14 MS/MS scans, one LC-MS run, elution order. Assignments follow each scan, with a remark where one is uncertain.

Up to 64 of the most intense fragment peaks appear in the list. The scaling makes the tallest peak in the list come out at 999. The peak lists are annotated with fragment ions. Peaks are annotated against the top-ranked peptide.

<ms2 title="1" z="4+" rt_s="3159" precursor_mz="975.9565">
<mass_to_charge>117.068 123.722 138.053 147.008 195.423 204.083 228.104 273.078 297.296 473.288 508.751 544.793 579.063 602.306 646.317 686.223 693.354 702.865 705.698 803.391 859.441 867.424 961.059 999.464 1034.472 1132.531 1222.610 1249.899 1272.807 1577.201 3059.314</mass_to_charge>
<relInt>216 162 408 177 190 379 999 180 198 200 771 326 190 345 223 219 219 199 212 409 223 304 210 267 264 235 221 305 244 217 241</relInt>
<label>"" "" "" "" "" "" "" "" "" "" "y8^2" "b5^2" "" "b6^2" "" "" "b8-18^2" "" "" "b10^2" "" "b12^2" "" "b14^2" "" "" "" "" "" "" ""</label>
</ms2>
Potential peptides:
  (+229.16)-K(+229.16)QEEDDSLSDAGTYTIETEAQDQEVEEARR	60%

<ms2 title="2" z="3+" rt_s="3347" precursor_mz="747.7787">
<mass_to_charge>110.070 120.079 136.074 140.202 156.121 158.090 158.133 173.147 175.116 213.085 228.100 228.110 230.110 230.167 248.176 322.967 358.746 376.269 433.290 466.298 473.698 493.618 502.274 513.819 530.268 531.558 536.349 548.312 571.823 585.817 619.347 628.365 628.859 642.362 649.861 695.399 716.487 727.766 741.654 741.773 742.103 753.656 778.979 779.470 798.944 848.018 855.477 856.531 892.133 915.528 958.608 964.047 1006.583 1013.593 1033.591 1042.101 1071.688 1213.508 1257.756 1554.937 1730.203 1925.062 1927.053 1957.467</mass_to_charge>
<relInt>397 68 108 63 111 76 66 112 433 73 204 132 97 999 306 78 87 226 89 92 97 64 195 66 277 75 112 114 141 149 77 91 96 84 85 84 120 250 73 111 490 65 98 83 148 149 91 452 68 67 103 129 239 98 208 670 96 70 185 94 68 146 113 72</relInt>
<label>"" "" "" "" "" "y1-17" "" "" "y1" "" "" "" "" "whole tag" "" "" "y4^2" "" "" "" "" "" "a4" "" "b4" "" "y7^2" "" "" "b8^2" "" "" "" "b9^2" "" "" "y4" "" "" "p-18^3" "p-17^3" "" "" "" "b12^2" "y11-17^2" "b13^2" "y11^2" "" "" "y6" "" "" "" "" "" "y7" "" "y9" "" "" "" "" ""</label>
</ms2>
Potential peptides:
  (+229.16)-GGGEPK(+229.16)GELLEAIK(+229.16)R	99%
Cleavages seen: 8 of 14
Organism: Mus musculus
Order taken from the database: G1-E4, P5-K6, G7-E8, L10-E11

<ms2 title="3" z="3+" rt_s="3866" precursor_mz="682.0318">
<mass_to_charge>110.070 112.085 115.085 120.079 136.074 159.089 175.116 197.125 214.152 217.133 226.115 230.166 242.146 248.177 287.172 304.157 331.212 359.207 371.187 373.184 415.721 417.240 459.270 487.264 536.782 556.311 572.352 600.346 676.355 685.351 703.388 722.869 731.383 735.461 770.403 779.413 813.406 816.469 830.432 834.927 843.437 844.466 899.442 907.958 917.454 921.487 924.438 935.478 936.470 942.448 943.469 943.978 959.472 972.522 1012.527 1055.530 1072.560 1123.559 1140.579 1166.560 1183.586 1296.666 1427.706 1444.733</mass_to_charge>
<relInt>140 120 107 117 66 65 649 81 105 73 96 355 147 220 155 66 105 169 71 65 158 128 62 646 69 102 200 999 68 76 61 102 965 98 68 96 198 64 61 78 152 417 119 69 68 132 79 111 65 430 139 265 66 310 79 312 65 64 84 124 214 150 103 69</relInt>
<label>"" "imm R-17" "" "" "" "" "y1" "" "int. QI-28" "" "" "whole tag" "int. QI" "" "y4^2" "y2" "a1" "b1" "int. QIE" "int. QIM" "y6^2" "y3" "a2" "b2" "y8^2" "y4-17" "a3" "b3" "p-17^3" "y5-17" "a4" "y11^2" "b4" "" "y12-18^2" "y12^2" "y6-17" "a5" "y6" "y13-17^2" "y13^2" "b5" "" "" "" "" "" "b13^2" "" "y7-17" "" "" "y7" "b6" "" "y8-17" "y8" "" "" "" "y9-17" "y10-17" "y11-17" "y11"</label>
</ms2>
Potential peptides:
  (+229.16)-EQIMLQIEQERLER	99%
Cleavages seen: 12 of 13
Organism: Mus musculus
Order taken from the database: Q9-E10

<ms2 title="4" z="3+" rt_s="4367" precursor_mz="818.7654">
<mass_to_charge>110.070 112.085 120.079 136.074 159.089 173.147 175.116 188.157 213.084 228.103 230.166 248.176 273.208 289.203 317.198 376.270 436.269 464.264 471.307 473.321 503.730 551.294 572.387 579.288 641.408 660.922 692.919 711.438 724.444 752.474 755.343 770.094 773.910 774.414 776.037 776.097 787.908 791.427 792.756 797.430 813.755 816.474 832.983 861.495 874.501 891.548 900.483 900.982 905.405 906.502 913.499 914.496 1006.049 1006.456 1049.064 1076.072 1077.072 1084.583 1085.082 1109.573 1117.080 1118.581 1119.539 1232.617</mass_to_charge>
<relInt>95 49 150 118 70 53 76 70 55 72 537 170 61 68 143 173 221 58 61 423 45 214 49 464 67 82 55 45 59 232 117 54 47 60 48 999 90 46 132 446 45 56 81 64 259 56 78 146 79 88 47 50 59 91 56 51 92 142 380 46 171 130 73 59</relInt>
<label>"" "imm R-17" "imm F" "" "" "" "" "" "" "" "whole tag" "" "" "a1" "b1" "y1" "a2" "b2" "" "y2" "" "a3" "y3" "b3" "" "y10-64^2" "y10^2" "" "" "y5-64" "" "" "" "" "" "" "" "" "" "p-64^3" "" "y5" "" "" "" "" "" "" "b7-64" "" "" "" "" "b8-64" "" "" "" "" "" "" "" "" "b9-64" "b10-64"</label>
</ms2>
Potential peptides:
  (+229.16)-SFDM(+15.99)GGETLLSVRPM(+15.99)VPK(+229.16)	90%
Cleavages seen: 8 of 17
Organism: Mus musculus
Order taken from the database: M4-T8, L9-R13, P14-M15

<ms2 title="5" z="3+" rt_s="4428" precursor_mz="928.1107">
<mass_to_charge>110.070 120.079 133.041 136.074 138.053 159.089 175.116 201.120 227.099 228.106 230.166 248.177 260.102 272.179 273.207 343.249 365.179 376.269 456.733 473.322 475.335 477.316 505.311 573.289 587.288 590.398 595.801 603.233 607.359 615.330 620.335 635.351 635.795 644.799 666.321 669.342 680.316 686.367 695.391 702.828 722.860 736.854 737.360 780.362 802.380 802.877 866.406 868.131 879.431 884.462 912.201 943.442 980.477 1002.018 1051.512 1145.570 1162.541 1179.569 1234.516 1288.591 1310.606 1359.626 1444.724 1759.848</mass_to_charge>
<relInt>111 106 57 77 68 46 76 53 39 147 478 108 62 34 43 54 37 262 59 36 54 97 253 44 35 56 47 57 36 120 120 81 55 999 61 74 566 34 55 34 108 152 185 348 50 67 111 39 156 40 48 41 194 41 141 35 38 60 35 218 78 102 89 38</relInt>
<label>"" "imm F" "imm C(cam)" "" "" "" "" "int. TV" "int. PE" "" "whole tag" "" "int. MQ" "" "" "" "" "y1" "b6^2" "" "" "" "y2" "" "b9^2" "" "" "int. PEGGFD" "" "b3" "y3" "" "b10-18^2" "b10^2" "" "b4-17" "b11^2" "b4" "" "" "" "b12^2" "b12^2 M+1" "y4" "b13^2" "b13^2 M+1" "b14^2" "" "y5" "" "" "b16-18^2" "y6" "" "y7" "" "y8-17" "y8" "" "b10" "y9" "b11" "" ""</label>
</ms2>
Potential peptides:
  (+229.16)-NRDAPEGGFDAIMQATVC(+57.02)DEK(+229.16)	99%
Cleavages seen: 15 of 20
Order taken from the database: N1-D3, P5-E6, G7-F9

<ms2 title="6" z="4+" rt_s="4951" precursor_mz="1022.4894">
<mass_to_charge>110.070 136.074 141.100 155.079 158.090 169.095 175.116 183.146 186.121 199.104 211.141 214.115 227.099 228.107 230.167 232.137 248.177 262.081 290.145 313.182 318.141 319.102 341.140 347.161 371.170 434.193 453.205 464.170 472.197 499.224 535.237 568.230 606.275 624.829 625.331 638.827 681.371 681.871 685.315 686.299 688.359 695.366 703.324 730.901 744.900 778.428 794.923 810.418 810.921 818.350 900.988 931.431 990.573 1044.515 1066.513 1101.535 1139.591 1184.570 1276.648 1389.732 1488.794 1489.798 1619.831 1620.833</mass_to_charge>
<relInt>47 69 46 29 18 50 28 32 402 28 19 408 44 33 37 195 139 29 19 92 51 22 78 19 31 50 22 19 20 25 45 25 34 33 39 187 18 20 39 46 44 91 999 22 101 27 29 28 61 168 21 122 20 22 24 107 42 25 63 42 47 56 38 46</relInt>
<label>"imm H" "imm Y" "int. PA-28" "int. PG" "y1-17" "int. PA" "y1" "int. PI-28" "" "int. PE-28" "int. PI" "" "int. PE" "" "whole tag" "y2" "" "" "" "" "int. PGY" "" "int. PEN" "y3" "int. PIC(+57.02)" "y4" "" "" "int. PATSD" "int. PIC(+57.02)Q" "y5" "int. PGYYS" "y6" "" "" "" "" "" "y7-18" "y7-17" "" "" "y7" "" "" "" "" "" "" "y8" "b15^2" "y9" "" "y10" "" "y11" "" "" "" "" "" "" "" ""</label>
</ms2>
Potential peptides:
  (+229.16)-NVVPIC(+57.02)QPSAGVHIVM(+15.99)PGYYSPENMGLLDPATSDGR	50%
  (+229.16)-NVVPIC(+57.02)QPSAGVHIVMPGYYSPENM(+15.99)GLLDPATSDGR	40%
Same sequence; the site is what is uncertain.
Organism: Mus musculus

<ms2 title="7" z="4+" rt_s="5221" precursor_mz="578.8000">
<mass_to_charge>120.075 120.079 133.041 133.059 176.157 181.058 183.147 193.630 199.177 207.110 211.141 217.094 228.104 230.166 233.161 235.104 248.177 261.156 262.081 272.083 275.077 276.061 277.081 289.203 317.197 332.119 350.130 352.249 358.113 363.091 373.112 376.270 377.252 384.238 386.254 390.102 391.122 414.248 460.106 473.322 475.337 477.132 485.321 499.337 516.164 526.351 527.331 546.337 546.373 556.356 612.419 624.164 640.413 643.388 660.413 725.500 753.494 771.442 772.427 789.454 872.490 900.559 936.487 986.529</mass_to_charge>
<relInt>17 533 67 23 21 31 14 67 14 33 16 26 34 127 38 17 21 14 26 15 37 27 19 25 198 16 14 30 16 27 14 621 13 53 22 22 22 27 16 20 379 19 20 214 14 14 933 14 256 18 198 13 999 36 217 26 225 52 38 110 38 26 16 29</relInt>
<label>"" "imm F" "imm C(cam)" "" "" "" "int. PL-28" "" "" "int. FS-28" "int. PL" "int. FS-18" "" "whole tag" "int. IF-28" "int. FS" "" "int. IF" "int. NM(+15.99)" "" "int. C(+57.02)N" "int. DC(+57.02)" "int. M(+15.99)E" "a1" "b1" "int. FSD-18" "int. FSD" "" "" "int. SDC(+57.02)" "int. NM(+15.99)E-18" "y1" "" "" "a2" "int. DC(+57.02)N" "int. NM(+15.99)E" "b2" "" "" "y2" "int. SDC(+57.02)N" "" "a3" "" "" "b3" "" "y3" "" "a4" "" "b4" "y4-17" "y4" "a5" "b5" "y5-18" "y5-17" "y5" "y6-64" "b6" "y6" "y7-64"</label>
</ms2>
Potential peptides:
  (+229.16)-SPLIIFSDC(+57.02)NM(+15.99)ENAVK(+229.16)	99%
Cleavages seen: 12 of 15
Organism: Mus musculus
Order taken from the database: S7-N10

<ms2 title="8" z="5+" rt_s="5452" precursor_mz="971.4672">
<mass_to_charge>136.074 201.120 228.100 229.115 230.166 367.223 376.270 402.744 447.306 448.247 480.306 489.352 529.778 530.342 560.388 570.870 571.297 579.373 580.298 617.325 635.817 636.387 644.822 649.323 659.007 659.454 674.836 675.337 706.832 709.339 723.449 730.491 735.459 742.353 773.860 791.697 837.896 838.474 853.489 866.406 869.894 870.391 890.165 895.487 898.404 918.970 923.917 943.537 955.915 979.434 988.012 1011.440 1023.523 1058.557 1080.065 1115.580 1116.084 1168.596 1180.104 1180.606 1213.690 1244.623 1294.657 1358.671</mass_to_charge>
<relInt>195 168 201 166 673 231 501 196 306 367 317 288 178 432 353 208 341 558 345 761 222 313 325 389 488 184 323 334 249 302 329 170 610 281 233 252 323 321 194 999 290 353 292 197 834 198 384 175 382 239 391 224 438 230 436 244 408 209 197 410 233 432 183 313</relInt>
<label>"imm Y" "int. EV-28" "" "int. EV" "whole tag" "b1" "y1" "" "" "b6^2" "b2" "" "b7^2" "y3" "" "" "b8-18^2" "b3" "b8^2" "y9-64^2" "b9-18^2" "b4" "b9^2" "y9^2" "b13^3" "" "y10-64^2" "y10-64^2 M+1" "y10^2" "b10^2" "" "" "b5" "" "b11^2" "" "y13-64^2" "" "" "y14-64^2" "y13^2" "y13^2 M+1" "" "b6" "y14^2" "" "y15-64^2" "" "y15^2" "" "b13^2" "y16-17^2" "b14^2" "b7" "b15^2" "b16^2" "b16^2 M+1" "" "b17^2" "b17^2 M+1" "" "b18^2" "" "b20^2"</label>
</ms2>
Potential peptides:
  (+229.16)-HLVGVC(+57.02)YTEEEAK(+229.16)ALAEEVEVQDGPNDDGEM(+15.99)FMRPGK(+229.16)	50%
  (+229.16)-HLVGVC(+57.02)YTEEEAK(+229.16)ALAEEVEVQDGPNDDGEMFM(+15.99)RPGK(+229.16)	45%
Same sequence; the site is what is uncertain.
Organism: Mus musculus

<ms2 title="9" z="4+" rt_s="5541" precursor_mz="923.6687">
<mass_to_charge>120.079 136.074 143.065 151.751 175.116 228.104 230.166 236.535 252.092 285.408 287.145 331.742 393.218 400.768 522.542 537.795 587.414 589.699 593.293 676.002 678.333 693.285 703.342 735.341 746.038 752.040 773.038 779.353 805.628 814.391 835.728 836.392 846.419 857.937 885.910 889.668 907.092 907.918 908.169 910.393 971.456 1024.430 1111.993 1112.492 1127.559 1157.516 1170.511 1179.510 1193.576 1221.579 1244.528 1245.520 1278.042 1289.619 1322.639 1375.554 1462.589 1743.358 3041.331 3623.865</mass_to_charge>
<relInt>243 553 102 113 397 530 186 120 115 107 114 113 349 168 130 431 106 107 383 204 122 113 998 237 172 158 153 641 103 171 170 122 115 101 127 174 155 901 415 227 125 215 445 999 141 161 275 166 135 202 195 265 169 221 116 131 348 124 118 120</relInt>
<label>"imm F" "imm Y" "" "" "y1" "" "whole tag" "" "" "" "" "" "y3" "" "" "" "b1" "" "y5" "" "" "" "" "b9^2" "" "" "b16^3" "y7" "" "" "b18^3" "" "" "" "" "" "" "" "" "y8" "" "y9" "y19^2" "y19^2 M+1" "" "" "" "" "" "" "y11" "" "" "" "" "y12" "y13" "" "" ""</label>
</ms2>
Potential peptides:
  (+229.16)-K(+229.16)TGMM(+15.99)DTDDFRAC(+57.02)LISMGYNMGEAEFAR	50%
  (+229.16)-K(+229.16)TGM(+15.99)MDTDDFRAC(+57.02)LISMGYNMGEAEFAR	40%
Same sequence; the site is what is uncertain.
Organism: Mus musculus

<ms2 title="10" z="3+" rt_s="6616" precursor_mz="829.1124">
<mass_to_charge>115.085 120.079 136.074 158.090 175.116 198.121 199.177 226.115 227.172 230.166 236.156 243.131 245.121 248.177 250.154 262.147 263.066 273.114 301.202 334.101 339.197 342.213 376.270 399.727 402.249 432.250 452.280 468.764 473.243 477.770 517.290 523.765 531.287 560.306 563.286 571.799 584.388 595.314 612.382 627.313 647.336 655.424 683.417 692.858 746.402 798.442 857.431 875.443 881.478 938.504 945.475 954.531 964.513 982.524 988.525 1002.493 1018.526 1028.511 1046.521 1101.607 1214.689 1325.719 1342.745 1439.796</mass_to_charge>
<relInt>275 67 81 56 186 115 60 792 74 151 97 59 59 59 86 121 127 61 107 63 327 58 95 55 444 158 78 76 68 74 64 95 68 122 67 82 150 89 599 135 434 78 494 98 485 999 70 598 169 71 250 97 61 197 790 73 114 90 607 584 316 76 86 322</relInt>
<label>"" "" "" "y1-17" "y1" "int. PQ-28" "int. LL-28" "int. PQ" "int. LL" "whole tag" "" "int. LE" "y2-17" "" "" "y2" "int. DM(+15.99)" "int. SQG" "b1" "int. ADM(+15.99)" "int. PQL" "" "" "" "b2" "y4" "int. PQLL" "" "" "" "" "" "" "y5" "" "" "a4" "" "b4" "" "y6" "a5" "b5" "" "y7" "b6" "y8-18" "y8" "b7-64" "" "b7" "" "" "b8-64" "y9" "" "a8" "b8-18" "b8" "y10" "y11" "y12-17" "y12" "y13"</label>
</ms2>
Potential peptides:
  (+229.16)-ATPLADM(+15.99)TPQLLLEVSQGLSR	99%
Cleavages seen: 18 of 20
Organism: Mus musculus
Order taken from the database: P3-L4, G18-L19

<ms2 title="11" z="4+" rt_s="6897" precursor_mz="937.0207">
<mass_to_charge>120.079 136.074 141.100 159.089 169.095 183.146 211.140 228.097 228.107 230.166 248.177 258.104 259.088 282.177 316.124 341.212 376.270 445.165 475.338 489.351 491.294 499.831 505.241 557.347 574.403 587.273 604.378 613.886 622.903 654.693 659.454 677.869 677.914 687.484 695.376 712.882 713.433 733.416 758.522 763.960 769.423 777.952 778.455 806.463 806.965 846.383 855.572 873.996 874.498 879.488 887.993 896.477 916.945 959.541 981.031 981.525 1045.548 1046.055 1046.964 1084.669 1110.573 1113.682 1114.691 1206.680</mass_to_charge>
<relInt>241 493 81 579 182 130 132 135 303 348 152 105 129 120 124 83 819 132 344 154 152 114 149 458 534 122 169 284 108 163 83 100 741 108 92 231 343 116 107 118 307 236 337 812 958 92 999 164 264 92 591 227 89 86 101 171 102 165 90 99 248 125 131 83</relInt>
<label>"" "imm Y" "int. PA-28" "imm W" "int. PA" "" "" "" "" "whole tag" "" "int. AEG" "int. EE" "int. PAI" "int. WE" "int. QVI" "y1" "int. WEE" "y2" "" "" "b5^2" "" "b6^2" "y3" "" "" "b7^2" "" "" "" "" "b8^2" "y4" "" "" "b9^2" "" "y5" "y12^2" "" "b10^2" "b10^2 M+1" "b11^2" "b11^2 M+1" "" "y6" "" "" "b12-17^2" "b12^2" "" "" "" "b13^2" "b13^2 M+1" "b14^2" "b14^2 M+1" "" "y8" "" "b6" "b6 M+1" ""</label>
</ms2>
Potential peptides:
  (+229.16)-K(+229.16)AQVIDLQAEGYWEELLDTTQPAIVVK(+229.16)	99%
Cleavages seen: 18 of 26
Organism: Mus musculus
Order taken from the database: K1-I5, L16-T19, T20-Q21

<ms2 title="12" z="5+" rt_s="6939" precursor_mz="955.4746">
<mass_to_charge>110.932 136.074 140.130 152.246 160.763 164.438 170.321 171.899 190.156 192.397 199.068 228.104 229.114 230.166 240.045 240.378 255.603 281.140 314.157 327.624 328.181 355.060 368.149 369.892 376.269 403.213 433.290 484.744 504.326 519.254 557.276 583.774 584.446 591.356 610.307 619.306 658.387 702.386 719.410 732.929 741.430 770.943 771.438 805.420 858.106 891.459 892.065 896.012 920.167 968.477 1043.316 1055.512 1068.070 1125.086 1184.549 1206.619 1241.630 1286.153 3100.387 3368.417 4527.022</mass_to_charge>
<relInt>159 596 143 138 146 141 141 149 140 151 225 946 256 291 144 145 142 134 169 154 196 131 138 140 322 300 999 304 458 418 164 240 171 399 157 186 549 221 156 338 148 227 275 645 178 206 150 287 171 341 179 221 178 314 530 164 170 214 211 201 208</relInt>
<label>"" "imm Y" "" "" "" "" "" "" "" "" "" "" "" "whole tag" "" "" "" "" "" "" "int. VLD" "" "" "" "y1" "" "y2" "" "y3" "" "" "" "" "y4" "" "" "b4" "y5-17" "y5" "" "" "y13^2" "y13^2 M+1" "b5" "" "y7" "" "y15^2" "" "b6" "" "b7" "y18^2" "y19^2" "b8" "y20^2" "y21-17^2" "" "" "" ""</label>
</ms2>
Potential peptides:
  (+229.16)-SLIDM(+15.99)YSEVLDVLSDYDASYNTQDHLPRVVVVGDQSAGK(+229.16)	90%
Cleavages seen: 16 of 38
Order taken from the database: S1-D4, V9-S19, T22-D24, H25-L26, P27-V32, G33-D34

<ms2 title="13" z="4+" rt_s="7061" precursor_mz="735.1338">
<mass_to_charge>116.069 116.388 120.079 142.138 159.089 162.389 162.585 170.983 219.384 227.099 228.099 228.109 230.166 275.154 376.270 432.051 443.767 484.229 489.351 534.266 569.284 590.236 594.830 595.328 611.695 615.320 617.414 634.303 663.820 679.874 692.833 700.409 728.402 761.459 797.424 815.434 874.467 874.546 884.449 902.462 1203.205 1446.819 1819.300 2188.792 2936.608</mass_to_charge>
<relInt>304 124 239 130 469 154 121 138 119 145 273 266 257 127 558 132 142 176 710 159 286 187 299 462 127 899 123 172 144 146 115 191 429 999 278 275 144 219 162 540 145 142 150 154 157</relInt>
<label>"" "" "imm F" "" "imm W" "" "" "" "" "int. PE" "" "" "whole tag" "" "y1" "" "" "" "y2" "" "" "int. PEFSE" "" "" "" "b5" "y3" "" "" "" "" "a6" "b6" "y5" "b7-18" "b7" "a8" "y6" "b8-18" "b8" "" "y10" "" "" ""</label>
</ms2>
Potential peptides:
  (+229.16)-AAEGGLSSPEFSELC(+57.02)IWLGSQIK(+229.16)	90%
Cleavages seen: 10 of 22
Organism: Mus musculus
Order taken from the database: A1-G5, P9-E13, L14-W17, G19-S20

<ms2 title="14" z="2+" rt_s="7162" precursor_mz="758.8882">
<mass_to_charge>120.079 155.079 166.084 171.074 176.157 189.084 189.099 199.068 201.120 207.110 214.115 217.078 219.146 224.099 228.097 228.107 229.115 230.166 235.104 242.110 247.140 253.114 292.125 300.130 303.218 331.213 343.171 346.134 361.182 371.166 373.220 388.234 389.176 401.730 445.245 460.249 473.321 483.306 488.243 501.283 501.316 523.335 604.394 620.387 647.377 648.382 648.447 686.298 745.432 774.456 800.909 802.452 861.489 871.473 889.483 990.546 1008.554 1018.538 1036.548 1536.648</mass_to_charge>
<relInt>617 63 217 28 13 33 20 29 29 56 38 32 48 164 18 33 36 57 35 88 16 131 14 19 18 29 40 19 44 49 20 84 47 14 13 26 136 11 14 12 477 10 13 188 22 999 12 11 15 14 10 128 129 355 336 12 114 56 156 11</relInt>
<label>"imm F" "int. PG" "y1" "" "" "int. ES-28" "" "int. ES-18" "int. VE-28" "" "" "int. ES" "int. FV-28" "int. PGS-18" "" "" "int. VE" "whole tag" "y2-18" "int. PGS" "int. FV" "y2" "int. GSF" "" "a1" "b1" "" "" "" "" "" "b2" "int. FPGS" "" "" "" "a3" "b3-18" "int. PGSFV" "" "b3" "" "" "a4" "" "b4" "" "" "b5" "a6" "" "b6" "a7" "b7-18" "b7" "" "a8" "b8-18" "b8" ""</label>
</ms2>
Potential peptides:
  (+229.16)-TGLFPGSFVESF	99%
Cleavages seen: 10 of 11
Organism: Mus musculus
Order taken from the database: V9-E10

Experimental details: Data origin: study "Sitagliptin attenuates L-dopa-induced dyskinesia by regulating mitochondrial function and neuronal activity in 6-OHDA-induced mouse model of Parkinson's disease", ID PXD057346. The sample is from Mus musculus. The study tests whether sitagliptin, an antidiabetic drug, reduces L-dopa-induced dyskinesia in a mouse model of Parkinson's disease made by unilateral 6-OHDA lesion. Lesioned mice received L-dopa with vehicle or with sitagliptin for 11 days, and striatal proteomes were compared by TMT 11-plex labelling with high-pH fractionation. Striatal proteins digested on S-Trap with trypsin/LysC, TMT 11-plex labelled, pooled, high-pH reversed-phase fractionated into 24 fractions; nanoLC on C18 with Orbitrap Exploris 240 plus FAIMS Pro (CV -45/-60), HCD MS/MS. Conditions of this sample: run type: fraction series; material: striatum; mixed conditions: vehicle + L-dopa and sitagliptin + L-dopa; fraction: fraction 11. Proteins were digested with trypsin. MS2 spectra: HCD, acquired on Orbitrap Exploris 240.